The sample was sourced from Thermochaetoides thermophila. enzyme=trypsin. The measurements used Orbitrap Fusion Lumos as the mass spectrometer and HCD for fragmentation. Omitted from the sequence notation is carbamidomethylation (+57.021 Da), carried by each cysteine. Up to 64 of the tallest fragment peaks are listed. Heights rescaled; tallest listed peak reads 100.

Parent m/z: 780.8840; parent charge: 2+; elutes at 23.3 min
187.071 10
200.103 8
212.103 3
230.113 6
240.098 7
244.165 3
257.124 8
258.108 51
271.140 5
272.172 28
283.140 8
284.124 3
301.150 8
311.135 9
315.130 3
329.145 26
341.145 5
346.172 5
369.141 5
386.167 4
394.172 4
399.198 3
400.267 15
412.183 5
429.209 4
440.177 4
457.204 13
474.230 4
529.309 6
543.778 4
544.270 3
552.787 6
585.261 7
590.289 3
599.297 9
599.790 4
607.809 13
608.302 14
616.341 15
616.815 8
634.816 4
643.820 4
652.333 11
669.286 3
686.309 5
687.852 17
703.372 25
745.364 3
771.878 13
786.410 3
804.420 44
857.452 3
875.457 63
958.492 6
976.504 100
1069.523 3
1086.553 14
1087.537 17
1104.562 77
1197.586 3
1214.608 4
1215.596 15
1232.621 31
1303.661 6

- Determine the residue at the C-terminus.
  That is arginine (R).

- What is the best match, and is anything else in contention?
  ADAAQQTATSSEKPR (99%)

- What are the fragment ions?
  b2 (187.071); AQ internal (200.103); a3 (230.113); b3-H2O (240.098); QQ internal (257.124); b3 (258.108); AAQ internal (271.140); y2 (272.172); a4 (301.150); b4-H2O (311.135); b4 (329.145); DAAQ internal (386.167); AAQQ internal (399.198); y3 (400.267); a5 (429.209); b5-NH3 (440.177); b5 (457.204); y4 (529.309); y10-H2O(2+) (543.778); y10-NH3(2+) (544.270); y10(2+) (552.787); b6 (585.261); y11-H2O(2+) (607.809); y11-NH3(2+) (608.302); y5 (616.341); y11(2+) (616.815); y12-NH3(2+) (643.820); y12(2+) (652.333); b7-NH3 (669.286); b7 (686.309); y13(2+) (687.852); y6 (703.372); y14(2+) (745.364); p-H2O(2+) (771.878); y7-H2O (786.410); y7 (804.420); y8-H2O (857.452); y8 (875.457); y9-H2O (958.492); y9 (976.504); y10-H2O (1086.553); y10-NH3 (1087.537); y10 (1104.562); y11-H2O (1214.608); y11-NH3 (1215.596); y11 (1232.621); y12 (1303.661)

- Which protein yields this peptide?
  Succinate dehydrogenase [ubiquinone] iron-sulfur subunit, mitochondrial (CTHT_0054850, G0SBU7, Chaetomium thermophilum), residues 40 to 54.

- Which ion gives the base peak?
  The signal at m/z 976.504 corresponds to y9, namely the last 9 residues (TATSSEKPR), charge 1+.

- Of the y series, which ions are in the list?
  y2, y3, y4, y5, y6, y7, y8, y9, y10, y11, y12, y13 and y14.